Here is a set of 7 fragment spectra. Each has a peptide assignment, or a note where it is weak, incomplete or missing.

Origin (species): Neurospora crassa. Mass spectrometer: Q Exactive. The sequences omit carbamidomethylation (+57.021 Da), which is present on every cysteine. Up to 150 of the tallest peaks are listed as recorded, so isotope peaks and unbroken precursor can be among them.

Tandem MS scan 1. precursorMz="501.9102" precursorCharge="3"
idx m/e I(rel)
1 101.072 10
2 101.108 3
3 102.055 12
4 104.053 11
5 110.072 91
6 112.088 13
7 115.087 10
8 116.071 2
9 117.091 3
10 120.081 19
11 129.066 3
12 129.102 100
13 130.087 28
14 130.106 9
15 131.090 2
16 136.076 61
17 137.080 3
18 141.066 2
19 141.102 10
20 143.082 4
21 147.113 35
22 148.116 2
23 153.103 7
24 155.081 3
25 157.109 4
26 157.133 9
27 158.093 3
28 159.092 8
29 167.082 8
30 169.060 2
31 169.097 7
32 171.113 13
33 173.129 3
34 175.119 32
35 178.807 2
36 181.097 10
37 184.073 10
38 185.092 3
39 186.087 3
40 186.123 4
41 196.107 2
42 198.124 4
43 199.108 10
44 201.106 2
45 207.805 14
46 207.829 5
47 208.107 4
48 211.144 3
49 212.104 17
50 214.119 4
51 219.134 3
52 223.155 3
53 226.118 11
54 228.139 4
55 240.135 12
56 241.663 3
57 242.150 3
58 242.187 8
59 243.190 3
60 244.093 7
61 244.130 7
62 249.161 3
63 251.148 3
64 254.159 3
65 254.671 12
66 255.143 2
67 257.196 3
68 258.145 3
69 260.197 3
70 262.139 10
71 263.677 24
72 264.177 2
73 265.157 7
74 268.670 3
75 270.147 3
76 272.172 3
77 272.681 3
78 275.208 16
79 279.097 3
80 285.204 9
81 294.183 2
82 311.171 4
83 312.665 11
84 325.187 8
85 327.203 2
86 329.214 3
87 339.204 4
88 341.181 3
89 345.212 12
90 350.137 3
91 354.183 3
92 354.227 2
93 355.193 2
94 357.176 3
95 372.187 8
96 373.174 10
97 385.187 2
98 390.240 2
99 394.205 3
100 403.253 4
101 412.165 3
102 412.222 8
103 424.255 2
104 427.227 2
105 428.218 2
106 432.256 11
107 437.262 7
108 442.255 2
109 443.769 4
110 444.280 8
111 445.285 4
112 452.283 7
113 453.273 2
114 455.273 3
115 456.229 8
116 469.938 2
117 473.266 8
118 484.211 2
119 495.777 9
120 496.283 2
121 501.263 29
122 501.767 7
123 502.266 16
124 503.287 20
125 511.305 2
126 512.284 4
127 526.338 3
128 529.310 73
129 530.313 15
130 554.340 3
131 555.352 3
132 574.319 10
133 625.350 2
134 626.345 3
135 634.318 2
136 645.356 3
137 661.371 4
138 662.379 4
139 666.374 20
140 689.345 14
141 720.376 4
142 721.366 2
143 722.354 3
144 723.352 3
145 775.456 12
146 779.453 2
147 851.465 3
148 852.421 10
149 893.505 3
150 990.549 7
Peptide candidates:
1. RKS(+79.97)TVYDALQDK: 50%
2. RKST(+79.97)VYDALQDK: 35%
3. RKSTVY(+79.97)DALQDK: 10%
Ion assignments, assuming the first: {"101.072": "immonium Q", "101.108": "immonium K", "112.088": "immonium R-NH3", "129.102": "y1-H2O+", "130.087": "y1-NH3+", "130.106": "y1-H2O+ isotope", "131.090": "y1-NH3+ isotope", "136.076": "immonium Y", "137.080": "immonium Y isotope", "147.113": "y1+", "148.116": "y1+ isotope", "228.139": "b4-H3PO4++", "244.130": "y2-H2O+", "262.139": "y2+", "285.204": "b2+", "354.227": "b3-H3PO4+", "372.187": "y3-H2O+", "373.174": "y3-NH3+", "455.273": "b4-H3PO4+", "554.340": "b5-H3PO4+", "574.319": "y5+", "689.345": "y6+"}

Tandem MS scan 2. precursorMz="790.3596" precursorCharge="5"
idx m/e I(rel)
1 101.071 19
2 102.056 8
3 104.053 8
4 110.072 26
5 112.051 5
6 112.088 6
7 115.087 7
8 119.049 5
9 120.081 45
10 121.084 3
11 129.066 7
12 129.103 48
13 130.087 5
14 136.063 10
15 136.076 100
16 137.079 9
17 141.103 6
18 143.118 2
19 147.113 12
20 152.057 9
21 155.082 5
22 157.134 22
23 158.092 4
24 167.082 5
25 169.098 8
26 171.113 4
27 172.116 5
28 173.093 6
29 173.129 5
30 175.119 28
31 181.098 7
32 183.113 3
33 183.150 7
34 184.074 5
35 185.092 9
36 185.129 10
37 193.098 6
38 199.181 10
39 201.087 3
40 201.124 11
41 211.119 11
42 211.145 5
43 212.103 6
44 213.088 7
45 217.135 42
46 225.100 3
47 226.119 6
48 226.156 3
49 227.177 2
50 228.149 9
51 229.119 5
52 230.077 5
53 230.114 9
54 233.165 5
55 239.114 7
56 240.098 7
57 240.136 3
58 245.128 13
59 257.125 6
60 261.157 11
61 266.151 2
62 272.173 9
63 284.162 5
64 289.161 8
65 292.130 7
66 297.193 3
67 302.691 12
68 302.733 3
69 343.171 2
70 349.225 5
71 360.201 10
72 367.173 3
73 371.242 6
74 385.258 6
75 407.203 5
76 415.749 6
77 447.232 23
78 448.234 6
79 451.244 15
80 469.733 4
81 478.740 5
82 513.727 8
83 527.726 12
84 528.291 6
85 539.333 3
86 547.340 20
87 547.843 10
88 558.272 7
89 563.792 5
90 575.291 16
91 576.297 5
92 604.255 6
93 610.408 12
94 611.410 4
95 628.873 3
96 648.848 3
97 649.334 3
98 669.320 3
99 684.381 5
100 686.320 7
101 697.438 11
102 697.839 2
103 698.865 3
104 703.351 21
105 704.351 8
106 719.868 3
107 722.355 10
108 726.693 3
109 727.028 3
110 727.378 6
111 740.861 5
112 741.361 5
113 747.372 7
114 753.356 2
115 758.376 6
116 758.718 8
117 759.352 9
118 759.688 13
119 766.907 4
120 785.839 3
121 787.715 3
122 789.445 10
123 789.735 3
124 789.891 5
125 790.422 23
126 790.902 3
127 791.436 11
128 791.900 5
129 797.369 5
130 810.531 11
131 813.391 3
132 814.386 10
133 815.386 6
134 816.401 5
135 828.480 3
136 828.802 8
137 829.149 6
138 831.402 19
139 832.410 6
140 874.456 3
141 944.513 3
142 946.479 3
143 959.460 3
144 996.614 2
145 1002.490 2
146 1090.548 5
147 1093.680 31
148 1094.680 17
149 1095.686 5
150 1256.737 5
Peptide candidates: no reliable match

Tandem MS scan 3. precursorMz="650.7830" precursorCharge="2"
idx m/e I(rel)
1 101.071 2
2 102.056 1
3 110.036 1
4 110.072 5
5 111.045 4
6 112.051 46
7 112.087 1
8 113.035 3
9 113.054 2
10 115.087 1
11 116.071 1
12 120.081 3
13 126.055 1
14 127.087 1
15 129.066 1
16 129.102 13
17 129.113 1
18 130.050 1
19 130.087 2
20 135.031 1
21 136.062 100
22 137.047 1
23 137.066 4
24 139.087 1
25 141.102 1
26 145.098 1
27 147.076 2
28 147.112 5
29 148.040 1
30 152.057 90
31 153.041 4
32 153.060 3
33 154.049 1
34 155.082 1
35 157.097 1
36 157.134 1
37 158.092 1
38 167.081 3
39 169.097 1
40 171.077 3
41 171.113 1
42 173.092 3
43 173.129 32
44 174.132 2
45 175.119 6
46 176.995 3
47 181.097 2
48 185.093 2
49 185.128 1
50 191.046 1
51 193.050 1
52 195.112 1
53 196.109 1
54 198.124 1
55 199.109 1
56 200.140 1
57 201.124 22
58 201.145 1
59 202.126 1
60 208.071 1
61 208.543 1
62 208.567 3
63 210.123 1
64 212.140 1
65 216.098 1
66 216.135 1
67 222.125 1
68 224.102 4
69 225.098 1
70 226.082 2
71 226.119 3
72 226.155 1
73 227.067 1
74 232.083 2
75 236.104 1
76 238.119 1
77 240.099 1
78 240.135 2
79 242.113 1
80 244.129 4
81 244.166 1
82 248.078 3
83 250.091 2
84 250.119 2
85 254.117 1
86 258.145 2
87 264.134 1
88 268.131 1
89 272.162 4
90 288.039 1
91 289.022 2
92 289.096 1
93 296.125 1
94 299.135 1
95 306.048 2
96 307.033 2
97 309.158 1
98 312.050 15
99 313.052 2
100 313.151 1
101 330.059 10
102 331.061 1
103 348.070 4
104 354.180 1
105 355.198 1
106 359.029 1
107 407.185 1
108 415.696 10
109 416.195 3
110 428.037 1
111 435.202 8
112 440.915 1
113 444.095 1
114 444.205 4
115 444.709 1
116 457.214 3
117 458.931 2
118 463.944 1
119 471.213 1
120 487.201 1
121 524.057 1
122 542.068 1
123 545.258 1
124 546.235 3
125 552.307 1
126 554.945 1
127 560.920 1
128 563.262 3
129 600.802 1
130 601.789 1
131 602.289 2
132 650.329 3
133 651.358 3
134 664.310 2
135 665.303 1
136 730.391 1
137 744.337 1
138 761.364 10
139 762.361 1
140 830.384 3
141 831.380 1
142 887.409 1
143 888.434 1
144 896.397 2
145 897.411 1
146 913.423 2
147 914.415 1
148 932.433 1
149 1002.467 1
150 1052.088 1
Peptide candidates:
1. SLATS(+79.97)PTQCQK: 95%
Calculated mass: 1299.5530 Da
Share of listed intensity explained: 23%
Residues whose order the peaks leave open: S1-L2, T4-S5, C9-Q10
Ion assignments: {"101.071": "immonium Q", "129.102": "y1-H2O+", "130.087": "y1-NH3+", "147.112": "y1+", "173.129": "a2+", "174.132": "a2+ isotope", "201.124": "b2+", "202.126": "b2+ isotope", "244.166": "a3+", "258.145": "y2-NH3+", "272.162": "b3+", "355.198": "b4-H2O+", "415.696": "y7-H3PO4++", "416.195": "y7-H3PO4++ isotope", "435.202": "y3+", "487.201": "PTQC internal", "545.258": "y4-H2O+", "546.235": "y4-NH3+", "563.262": "y4+", "664.310": "y5+", "665.303": "y5+ isotope", "744.337": "y6-NH3+", "761.364": "y6+", "762.361": "y6+ isotope", "830.384": "y7-H3PO4+", "831.380": "y7-H3PO4+ isotope", "1002.467": "y9-H3PO4+"}

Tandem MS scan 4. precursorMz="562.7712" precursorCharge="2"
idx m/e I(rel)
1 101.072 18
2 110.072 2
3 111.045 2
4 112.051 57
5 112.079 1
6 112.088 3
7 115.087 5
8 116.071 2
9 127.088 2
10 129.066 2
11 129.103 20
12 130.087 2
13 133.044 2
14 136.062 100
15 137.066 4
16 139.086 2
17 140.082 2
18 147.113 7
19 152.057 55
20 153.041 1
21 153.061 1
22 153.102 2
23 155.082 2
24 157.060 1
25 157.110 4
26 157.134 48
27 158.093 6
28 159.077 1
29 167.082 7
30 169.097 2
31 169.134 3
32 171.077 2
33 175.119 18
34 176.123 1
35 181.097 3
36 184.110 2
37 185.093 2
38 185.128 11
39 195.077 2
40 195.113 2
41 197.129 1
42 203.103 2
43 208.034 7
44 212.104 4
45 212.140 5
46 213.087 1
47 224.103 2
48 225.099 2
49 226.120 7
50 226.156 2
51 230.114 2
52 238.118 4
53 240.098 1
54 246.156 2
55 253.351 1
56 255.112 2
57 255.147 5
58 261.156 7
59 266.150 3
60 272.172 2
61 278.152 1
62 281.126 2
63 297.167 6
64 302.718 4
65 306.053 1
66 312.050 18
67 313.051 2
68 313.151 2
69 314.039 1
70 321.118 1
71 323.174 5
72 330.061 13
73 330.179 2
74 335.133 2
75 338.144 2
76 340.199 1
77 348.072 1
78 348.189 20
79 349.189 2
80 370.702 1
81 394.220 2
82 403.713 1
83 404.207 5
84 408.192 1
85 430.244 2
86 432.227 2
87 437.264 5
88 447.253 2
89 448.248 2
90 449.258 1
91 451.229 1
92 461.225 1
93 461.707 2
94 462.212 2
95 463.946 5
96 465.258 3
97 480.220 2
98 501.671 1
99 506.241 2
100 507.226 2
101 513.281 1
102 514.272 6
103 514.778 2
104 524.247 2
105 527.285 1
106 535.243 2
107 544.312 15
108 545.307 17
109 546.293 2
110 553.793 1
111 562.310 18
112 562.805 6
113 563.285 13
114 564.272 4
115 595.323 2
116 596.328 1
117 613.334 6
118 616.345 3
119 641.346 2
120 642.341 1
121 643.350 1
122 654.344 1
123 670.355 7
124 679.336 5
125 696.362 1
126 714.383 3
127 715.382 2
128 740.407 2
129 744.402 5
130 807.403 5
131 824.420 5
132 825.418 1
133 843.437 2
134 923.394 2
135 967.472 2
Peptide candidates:
1. AIQTS(+79.97)PVSNK: 65%
2. AIQT(+79.97)SPVSNK: 35%
Ion assignments, assuming the first: {"101.072": "immonium Q", "129.103": "y1-H2O+", "130.087": "y1-NH3+", "147.113": "y1+", "157.134": "a2+", "185.128": "b2+", "261.156": "y2+", "330.179": "y3-H2O+", "348.189": "y3+", "349.189": "y3+ isotope", "447.253": "y4+", "461.707": "y8-H2O++", "462.212": "y8-H2O++ isotope", "527.285": "y5-NH3+", "544.312": "y5+", "613.334": "y6-H3PO4+", "714.383": "y7-H3PO4+", "715.382": "y7-H3PO4+ isotope", "923.394": "y8-NH3+"}

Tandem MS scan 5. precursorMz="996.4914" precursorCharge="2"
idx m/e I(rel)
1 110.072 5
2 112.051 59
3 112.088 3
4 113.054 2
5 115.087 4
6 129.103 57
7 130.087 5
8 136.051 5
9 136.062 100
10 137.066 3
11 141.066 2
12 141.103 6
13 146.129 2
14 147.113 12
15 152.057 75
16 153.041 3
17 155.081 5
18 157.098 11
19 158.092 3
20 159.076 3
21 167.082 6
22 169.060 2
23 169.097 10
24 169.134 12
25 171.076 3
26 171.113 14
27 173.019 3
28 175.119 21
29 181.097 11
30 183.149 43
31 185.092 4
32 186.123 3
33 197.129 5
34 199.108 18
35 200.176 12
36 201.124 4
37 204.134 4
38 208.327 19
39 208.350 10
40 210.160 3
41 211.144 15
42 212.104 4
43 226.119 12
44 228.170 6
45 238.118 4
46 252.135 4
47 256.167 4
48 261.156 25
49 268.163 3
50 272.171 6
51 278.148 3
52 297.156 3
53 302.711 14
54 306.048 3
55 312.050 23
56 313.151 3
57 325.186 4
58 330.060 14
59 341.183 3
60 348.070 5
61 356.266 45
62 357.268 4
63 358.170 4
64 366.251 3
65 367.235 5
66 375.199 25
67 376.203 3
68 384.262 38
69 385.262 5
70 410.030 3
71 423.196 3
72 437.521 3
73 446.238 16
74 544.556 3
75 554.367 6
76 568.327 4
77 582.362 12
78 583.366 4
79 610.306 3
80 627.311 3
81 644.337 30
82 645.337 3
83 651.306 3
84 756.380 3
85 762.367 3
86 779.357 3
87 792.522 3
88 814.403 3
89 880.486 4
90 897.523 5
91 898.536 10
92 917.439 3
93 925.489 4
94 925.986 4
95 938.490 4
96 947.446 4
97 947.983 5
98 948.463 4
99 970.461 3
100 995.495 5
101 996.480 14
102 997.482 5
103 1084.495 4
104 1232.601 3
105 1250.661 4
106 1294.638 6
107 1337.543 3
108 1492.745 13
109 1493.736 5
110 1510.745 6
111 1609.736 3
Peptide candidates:
1. KVGVPTPINSSTS(+79.97)PTANGGK: 55%
2. KVGVPTPINSS(+79.97)TSPTANGGK: 15%
3. KVGVPTPINSST(+79.97)SPTANGGK: 15%
4. KVGVPTPINS(+79.97)STSPTANGGK: 10%
Ion assignments, assuming the first: {"129.103": "y1-H2O+", "130.087": "y1-NH3+", "147.113": "y1+", "186.123": "y2-H2O+", "200.176": "a2+", "204.134": "y2+", "210.160": "b2-H2O+", "211.144": "b2-NH3+", "228.170": "b2+", "256.167": "VGV internal", "261.156": "y3+", "268.163": "b3-NH3+", "325.186": "PIN internal", "356.266": "a4+", "357.268": "a4+ isotope", "358.170": "y4-NH3+", "366.251": "b4-H2O+", "367.235": "b4-NH3+", "375.199": "y4+", "376.203": "y4+ isotope", "384.262": "b4+", "385.262": "b4+ isotope", "446.238": "y5+", "554.367": "a6+", "582.362": "b6+", "583.366": "b6+ isotope", "627.311": "y7-NH3+", "644.337": "y7+", "645.337": "y7+ isotope", "814.403": "y9-H3PO4+", "1510.745": "y16-H3PO4+"}

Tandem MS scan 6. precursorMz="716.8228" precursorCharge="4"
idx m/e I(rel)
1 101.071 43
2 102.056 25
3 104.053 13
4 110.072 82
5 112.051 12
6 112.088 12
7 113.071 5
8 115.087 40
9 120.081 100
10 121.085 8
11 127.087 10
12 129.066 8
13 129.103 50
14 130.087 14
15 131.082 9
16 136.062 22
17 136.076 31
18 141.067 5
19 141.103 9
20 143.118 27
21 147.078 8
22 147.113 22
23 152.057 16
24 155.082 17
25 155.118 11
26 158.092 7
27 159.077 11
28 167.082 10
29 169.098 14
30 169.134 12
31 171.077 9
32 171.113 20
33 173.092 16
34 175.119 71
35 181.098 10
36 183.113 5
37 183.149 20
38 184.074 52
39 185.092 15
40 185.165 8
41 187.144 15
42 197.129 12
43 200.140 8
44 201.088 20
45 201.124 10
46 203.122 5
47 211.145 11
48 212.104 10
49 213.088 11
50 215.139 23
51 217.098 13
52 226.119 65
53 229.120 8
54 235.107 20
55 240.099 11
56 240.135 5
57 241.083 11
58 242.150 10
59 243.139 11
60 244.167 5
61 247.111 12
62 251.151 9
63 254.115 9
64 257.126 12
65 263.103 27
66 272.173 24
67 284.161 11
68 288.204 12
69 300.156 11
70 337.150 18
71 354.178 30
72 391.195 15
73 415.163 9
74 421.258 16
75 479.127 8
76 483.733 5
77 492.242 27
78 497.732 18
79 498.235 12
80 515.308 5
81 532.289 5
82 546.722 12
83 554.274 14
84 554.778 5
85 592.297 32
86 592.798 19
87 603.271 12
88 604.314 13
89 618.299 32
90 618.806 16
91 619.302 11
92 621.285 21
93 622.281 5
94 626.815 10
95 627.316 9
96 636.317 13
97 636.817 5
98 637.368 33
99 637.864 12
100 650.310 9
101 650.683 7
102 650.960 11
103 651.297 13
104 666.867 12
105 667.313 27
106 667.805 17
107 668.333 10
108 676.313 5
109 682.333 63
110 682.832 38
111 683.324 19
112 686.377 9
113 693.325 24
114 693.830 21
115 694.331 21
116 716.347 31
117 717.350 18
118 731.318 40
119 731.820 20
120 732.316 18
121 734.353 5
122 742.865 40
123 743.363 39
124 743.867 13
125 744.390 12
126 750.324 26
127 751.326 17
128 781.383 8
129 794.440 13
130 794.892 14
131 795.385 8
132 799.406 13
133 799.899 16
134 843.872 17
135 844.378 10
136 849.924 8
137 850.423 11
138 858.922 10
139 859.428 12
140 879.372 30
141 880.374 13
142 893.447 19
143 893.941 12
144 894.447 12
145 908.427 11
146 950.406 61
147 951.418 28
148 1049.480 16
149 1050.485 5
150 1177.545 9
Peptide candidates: not identified

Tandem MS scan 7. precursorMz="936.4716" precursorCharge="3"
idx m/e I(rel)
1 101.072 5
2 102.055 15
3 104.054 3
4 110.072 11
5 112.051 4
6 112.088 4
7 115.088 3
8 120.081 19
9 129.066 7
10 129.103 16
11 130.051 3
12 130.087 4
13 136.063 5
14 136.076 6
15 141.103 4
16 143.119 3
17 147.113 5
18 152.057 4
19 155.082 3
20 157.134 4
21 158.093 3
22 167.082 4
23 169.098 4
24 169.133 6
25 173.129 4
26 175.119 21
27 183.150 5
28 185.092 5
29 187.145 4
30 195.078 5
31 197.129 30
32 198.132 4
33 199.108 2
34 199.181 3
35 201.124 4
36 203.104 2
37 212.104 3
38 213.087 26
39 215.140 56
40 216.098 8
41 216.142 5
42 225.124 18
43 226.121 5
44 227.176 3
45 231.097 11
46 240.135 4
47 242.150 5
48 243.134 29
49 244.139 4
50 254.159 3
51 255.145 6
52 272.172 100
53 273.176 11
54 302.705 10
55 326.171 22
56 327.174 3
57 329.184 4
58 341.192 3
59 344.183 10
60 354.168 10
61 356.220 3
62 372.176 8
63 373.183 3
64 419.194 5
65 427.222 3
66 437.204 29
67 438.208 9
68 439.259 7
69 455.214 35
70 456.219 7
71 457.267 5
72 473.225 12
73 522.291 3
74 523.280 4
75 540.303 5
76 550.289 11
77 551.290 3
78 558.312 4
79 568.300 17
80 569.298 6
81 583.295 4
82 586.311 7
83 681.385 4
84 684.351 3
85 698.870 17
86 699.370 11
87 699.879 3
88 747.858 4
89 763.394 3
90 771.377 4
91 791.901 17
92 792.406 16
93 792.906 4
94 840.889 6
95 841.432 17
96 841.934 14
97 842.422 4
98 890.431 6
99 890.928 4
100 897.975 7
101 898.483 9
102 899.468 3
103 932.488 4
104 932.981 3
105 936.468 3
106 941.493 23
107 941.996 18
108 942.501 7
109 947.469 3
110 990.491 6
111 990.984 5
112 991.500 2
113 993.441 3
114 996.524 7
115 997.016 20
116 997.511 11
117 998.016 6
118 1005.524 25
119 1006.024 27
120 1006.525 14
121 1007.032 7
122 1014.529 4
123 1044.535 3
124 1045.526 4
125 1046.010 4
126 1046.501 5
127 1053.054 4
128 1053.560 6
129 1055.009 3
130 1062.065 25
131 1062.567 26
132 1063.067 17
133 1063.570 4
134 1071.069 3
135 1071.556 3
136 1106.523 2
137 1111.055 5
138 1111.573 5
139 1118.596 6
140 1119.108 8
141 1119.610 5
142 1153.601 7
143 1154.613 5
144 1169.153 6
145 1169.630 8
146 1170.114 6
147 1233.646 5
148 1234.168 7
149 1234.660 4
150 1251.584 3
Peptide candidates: no confident match